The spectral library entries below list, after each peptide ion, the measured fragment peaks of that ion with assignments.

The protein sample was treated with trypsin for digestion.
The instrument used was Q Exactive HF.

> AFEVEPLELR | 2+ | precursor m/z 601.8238
```
pico 175.118 intens. 159 y1;
pico 183.112 intens. 78;
pico 191.117 intens. 839 a2;
pico 201.122 intens. 61 internal-EV-CO;
pico 211.143 intens. 34 internal-PL;
pico 219.112 intens. 499 b2;
pico 229.118 intens. 35 internal-EV;
pico 229.153 intens. 40;
pico 235.448 intens. 39;
pico 249.122 intens. 51 internal-FE-CO;
pico 277.117 intens. 145 internal-FE;
pico 288.201 intens. 314 y2;
pico 314.193 intens. 72 y5^2;
pico 340.183 intens. 47 internal-EPL;
pico 348.153 intens. 229 b3;
pico 627.380 intens. 999 y5;
pico 738.404 intens. 64 y6-H2O;
pico 756.421 intens. 398 y6;
pico 855.492 intens. 443 y7;
pico 984.529 intens. 392 y8
```
Probability correct: 99%